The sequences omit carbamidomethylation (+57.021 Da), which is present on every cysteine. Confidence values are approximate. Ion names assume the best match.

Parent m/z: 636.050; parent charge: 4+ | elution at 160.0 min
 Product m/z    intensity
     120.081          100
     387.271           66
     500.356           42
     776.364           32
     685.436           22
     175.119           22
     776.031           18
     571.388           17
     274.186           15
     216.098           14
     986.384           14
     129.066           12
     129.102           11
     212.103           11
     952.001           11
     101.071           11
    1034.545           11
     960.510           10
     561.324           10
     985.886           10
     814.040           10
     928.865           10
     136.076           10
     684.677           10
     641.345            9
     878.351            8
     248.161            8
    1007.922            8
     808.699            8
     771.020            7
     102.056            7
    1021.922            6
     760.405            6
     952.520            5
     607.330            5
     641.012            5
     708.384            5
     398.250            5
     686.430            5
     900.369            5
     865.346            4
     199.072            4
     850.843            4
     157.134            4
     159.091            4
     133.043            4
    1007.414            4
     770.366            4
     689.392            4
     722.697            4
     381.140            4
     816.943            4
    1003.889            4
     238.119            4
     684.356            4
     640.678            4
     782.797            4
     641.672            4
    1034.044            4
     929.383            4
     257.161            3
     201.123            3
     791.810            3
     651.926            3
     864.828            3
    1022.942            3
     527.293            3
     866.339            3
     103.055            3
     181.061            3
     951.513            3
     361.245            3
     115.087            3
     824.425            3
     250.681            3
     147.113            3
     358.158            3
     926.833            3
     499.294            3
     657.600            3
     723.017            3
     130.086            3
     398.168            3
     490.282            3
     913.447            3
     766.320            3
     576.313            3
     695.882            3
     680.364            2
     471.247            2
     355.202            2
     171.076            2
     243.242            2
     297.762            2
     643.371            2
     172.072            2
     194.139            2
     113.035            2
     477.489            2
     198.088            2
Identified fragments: [(175.119, "y1 +R"), (274.186, "y2 +V"), (387.271, "y3 +L"), (194.139, "y3²⁺"), (500.356, "y4 +I"), (250.681, "y4²⁺"), (571.388, "y5 +A"), (685.436, "y6 +N"), (722.697, "y18³⁺"), (776.031, "y19³⁺ +C"), (814.040, "y20³⁺ +N"), (216.098, "b2 +TN"), (928.865, "b15²⁺"), (985.886, "b16²⁺ +N"), (257.161, "y2-NH3"), (198.088, "b2-H2O"), (199.072, "b2-NH3"), (782.797, "b13-NH3²⁺"), (101.071, "imm(Q)"), (102.056, "imm(E)"), (120.081, "imm(F)"), (133.043, "imm(C(cam))"), (136.076, "imm(Y)"), (776.364, "y19³⁺ 13C"), (986.384, "b16²⁺ 13C")]
Peptide call: TNCDLYEKLGEYGFQNAILVR plus a calcium ion in place of two protons (+37.947 Da), site not determined
Assignment confidence: tentative, 40%
Next best: other - tentative, 60%
Neutral mass: 2540.171 Da

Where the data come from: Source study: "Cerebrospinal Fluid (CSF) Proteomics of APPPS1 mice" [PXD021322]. Sample from Mus musculus. Sample conditions: material: cerebrospinal fluid; time: adult. Proteolysis: trypsin. MS instrument: Q Exactive | fragmentation: HCD.